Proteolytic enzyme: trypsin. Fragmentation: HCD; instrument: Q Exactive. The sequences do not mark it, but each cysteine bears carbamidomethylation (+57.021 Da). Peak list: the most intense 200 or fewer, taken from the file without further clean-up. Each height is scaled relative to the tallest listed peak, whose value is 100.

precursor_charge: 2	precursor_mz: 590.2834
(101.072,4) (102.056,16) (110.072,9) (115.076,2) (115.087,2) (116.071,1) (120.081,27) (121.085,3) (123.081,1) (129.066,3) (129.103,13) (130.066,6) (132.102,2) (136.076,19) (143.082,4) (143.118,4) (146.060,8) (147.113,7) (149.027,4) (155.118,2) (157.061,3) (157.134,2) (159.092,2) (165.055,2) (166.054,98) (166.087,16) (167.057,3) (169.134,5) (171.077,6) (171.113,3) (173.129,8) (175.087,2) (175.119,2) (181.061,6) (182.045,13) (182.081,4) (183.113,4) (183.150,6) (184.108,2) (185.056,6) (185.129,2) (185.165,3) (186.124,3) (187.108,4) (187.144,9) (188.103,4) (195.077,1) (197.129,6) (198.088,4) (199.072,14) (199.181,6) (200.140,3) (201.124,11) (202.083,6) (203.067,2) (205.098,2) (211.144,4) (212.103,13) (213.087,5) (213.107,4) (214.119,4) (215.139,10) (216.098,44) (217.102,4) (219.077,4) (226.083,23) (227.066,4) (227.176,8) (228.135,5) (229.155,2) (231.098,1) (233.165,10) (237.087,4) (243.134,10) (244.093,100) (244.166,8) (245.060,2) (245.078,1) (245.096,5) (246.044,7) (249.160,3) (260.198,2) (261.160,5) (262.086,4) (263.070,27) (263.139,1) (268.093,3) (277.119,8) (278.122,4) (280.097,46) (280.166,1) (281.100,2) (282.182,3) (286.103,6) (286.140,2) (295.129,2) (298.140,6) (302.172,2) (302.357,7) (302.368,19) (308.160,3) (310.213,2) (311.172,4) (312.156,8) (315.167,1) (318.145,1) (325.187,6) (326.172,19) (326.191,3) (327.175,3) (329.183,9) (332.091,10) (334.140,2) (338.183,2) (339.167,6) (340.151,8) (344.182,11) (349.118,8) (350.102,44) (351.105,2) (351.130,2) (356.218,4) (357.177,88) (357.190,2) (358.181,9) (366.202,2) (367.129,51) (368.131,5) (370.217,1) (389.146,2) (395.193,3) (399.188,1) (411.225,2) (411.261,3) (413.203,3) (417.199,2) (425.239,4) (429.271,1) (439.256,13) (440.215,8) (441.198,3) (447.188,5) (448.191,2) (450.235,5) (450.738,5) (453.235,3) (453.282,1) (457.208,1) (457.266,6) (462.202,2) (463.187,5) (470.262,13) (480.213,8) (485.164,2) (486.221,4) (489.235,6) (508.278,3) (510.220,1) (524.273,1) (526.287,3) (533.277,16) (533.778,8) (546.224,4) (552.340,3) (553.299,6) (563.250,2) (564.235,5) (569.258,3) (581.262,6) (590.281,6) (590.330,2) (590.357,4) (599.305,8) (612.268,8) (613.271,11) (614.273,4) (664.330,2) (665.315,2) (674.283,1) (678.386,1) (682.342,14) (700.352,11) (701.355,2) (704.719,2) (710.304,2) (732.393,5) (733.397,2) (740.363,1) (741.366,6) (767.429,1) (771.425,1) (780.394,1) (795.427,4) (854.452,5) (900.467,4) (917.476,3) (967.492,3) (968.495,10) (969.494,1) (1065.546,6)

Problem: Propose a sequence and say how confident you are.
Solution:
1) NEILETISNM(ox) (confident)

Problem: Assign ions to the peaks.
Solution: 166.054: y1+, 280.097: y2+, 367.129: y3+, 480.213: y4+, 581.262: y5+, 710.304: y6+, 244.093: b2+, 357.177: b3+, 470.262: b4+, 599.305: b5+, 700.352: b6+, 900.467: b8+, 262.086: y2-H2O+, 263.070: y2-NH3+, 349.118: y3-H2O+, 350.102: y3-NH3+, 462.202: y4-H2O+, 463.187: y4-NH3+, 563.250: y5-H2O+, 564.235: y5-NH3+, 226.083: b2-H2O+, 227.066: b2-NH3+, 339.167: b3-H2O+, 340.151: b3-NH3+, 453.235: b4-NH3+, 682.342: b6-H2O+, 795.427: b7-H2O+, 216.098: a2+, 329.183: a3+, 590.281: precursor++, 173.129: internal IS-CO, 183.113: internal IS-H2O, 187.144: internal TI-CO, 197.129: internal TI-H2O, 199.181: internal IL-CO, 201.124: internal IS, 202.083: internal SN, 213.087: internal ET-H2O, 215.139: internal TI, 227.176: internal IL, 231.098: internal ET, 243.134: internal EI, 302.172: internal TIS, 315.167: internal ISN, 326.172: internal LET-H2O, 344.182: internal LET, 356.218: internal EIL, 457.266: internal ILET, 102.056: imm E, 167.057: y1+ M+1, 217.102: a2+ M+1, 281.100: y2+ M+1, 327.175: internal LET-H2O M+1, 351.105: y3-NH3+ M+1, 358.181: b3+ M+1, 368.131: y3+ M+1, 701.355: b6+ M+1

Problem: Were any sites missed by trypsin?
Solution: None.

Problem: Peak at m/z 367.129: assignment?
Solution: The annotation at m/z 367.129 is y3+, which stands for the last 3 residues (SNM), charge 1+.

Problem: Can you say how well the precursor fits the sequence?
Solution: The calculated m/z is 590.2817, so the error is +2.8 ppm.

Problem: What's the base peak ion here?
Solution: m/z: 244.093 | Ion: b2+ | Description: the first 2 residues (NE), charge 1+